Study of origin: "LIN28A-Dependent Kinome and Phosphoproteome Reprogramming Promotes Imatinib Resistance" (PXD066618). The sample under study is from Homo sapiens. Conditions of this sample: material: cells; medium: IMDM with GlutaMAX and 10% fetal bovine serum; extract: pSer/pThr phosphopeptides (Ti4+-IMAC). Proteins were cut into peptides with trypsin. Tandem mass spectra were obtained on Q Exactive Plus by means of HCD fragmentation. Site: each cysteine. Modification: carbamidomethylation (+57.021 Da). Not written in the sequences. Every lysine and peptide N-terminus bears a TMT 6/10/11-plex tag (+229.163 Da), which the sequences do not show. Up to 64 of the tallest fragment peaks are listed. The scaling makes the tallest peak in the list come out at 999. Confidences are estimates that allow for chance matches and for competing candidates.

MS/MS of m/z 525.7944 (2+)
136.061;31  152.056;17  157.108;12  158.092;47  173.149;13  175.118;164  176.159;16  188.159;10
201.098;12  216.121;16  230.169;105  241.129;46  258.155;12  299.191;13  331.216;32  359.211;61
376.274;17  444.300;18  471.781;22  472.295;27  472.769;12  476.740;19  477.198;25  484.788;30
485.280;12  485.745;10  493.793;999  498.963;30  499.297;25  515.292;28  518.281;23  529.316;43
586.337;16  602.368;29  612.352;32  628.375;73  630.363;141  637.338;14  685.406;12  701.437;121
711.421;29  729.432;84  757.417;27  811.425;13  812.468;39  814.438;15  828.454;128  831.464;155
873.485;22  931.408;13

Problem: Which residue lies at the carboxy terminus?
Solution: R, that is, arginine.

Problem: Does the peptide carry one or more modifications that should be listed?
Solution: Yes, modified as follows: oxidation on M6.

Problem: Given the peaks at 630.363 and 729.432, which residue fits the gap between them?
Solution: The gap is 99.069, which matches valine (V), residue mass 99.068.

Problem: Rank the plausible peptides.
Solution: ELGTVM(ox)R
How sure: firm, 99%

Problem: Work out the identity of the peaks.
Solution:
mz,ion
493.79,precursor-CH4SO^2
175.12,y1
630.36,b4
701.44,a5
230.17,tag ion
729.43,b5
628.38,y6-CH4SO
359.21,b1
158.09,y1-NH3
529.32,b3
812.47,b6-CH4SO
612.35,b4-H2O
331.22,a1
711.42,b5-H2O
602.37,a4
515.29,y5-CH4SO
472.30,b2
444.30,a2
258.16,y2-CH4SO
157.11,y1-H2O

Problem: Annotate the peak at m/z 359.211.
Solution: m/z 359.211 represents b1, namely the first residue (E), charge 1+.

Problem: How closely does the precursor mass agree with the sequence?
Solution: Compared with the calculated m/z (525.7944), the error amounts to 0.0 ppm.